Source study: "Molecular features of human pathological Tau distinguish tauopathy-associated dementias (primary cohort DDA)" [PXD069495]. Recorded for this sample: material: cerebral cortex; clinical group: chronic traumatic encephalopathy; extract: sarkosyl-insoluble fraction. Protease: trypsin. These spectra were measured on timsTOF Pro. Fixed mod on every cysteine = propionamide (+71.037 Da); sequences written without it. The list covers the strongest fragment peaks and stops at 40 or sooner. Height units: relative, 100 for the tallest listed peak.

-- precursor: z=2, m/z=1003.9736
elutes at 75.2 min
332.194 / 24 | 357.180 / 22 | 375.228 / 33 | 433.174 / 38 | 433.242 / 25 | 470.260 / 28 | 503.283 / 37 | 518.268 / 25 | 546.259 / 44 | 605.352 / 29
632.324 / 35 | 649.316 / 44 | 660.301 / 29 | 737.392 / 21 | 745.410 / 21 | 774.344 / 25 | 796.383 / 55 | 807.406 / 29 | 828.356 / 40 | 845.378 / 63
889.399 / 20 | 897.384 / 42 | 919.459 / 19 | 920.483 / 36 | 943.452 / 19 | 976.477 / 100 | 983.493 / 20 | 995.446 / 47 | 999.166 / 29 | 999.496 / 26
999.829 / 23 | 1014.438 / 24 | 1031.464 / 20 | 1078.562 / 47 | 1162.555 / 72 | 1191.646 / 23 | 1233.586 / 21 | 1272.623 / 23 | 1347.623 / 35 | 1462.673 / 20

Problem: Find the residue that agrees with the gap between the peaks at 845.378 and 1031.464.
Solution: The separation is 186.086, consistent with tryptophan (W) at residue mass 186.079.

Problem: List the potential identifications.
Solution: MVSDINNAWGCLEQVEK (99%)

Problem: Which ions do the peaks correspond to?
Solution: y3 at 375.23 | y4 at 503.28 | y5 at 632.32 | y6 at 745.41 | y7 at 919.46 | y8 at 976.48 | y9 at 1162.56 | y10 at 1233.59 | y11 at 1347.62 | b4 at 433.17 | b5 at 546.26 | b6 at 660.30 | b7 at 774.34 | b8 at 845.38 | b9 at 1031.46 | b8-NH3 at 828.36 | b9-NH3 at 1014.44 | precursor-NH3 2+ at 995.45
Apparently also in the isolation window: VADALTNAVAHVDDM[+15.9949]PNALSALSDLHAHK, charge 3, m/z 1004.84; its peaks: b5 at 470.26 | y5 at 605.35 | y7 at 807.41 | y10 at 1078.56 | y11 at 1191.65